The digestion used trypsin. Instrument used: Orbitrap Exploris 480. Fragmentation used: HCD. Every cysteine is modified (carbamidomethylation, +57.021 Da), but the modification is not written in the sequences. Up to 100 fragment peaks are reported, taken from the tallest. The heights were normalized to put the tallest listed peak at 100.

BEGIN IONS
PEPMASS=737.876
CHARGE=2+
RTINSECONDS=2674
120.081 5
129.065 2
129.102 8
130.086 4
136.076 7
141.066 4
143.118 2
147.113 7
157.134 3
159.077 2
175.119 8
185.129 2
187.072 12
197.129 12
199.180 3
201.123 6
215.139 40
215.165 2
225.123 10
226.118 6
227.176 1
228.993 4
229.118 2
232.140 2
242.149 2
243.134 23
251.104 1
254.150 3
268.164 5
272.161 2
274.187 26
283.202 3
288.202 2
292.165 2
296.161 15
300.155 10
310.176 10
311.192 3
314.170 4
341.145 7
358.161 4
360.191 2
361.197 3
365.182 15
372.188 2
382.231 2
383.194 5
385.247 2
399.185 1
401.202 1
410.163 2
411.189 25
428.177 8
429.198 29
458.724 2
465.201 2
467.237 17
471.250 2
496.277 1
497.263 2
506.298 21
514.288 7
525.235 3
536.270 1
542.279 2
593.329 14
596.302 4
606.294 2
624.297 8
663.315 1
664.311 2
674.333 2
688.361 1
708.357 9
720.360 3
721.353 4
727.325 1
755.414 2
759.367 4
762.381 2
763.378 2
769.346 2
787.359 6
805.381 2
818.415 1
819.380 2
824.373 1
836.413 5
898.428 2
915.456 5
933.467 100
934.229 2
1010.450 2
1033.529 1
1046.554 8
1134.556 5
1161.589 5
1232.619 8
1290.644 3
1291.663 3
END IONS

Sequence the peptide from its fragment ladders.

The precursor sits at m/z 737.876 with charge 2+, so the neutral mass is 1473.737 Da.

y ladder, starting at 19.018 for water plus a proton, read from the C-terminus:
y1 147.113: +128.095 = K
y2 310.176: +163.063 = Y
y4 506.298: +196.122 = a gap, perhaps P + V
y5 593.329: +87.031 = S
y6 708.357: +115.028 = D
y7 836.413: +128.056 = Q
y8 933.467: +97.054 = P
y9 1046.554: +113.087 = L/I
y10 1161.589: +115.035 = a gap consistent with D
y11 1232.619: +71.030 = A
What is left from the last y ion to MH+: 242.13 = a gap, perhaps E + L/I, or K + N

From the N-terminus, the b series, with one proton (1.007) as its origin:
b2 243.134: +242.127 = a gap, perhaps E + L/I, or K + N
b3 314.170: +71.036 = A
b4 429.198: +115.028 = a gap consistent with D
b5 542.279: +113.081 = L/I

Reading, N- to C-terminus: [242.127]A[115.028]LPQDS[196.122]YK (unresolved stretches are given as masses). Each L may be isoleucine.

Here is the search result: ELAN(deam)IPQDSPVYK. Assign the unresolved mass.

242.127 Da is EL, whose residues add up to 242.127.
115.028 Da is N(deam), whose residues add up to 115.027.
196.122 Da is PV, whose residues add up to 196.121.
Its calculated mass is 1473.735 Da, and the precursor gives 1473.737.

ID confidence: 99%
Matched peaks:
129.102  y1-H2O
130.086  y1-NH3
136.076  imm Y
147.113  y1
157.134  int(LA-CO)
159.077  int(AN(deam)-CO)
185.129  int(LA)
187.072  int(AN(deam))
197.129  int(PV)
201.123  int(N(deam)I-CO)
215.139  a2
225.123  b2-H2O
226.118  int(PQ)
229.118  int(N(deam)I)
243.134  b2
292.165  y2-H2O
296.161  b3-H2O
300.155  int(LAN(deam))
310.176  y2
314.170  b3
341.145  int(PQD)
360.191  int(PVY)
399.185  int(DSPV)
401.202  a4
411.189  b4-H2O
428.177  int(PQDS)
429.198  b4
458.724  y8-NH3(2+)
467.237  y8(2+)
506.298  y4
514.288  a5
542.279  b5
593.329  y5
624.297  int(PQDSPV)
708.357  y6
819.380  y7-NH3
836.413  y7
915.456  y8-H2O
933.467  y8
1046.554  y9
1161.589  y10
1232.619  y11